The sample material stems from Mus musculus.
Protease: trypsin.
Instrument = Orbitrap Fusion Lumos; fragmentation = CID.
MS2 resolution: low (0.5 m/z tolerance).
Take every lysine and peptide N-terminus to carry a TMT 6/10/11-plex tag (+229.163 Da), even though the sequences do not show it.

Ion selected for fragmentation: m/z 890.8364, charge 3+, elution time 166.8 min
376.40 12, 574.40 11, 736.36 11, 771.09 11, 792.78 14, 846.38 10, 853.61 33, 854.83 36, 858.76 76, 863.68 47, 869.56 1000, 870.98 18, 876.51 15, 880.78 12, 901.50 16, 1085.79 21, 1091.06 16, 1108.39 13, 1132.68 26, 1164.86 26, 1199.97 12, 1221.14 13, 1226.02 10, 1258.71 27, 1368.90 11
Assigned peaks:
1085.79: y19²⁺
1164.86: y21²⁺ +SA
1132.68: b10
Peptide candidates:
1. ISAGLM[+15.9949]TGGVAVFIGQPTEVVK, carrying a sodium ion in place of a proton (+21.982 Da) at an undetermined site: low, 40%
Measured neutral mass: 2669.487 Da